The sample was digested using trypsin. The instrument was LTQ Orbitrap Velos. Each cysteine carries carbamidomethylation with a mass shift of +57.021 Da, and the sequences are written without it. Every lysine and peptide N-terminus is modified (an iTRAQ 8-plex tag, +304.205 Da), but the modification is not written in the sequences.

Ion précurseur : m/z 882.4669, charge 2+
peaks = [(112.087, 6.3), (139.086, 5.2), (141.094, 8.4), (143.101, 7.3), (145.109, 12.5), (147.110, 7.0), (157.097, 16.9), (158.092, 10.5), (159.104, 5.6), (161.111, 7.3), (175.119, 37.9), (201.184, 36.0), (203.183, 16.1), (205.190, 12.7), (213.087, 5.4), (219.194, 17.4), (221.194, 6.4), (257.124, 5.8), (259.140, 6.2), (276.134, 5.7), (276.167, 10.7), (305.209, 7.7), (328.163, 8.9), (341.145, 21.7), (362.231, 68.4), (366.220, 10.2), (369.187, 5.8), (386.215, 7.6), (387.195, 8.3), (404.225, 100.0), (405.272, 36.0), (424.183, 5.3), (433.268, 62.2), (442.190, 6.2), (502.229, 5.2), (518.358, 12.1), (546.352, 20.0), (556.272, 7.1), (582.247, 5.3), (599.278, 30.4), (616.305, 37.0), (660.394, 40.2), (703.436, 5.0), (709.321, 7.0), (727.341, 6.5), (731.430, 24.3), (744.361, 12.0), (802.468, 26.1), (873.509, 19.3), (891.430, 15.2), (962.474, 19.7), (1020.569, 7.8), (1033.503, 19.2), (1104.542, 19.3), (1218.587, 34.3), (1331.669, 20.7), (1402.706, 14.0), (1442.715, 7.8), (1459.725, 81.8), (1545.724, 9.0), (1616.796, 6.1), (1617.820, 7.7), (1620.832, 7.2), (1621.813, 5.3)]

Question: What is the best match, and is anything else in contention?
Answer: GALNAAAFQPDQTR
ID confidence: 99%
Alternatives: nothing close

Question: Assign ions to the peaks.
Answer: y3+ 404.23; b1+ 362.23; b2+ 433.27; b4+ 660.39; y1+ 175.12; y5+ 616.31; a2+ 405.27; y11+ 1218.59; y5-NH3+ 599.28; b6+ 802.47; b5+ 731.43; int QPD 341.15; y12+ 1331.67; b3+ 546.35; y8+ 962.47; b7+ 873.51; y10+ 1104.54; y9+ 1033.50; y7+ 891.43; y13+ 1402.71; a3+ 518.36; y6+ 744.36; y2+ 276.17; y1-NH3+ 158.09; int NAAA 328.16; y3-NH3+ 387.20; b8+ 1020.57; y3-H2O+ 386.22; y6-NH3+ 727.34; immonium R-NH3 112.09; y2-NH3+ 259.14; int PDQT 442.19; int NAA 257.12; int FQ 276.13; int PD 213.09; y4-NH3+ 502.23; a5+ 703.44

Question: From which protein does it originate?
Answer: Leucine-rich repeat-containing N-terminal plant-type domain-containing protein (PHATRDRAFT_45679, B7FYI1), residues 498 to 511.

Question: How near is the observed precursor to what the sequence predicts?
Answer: Computed m/z 882.4707, giving -4.3 ppm error.

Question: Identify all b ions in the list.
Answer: b1, b2, b3, b4, b5, b6, b7 and b8.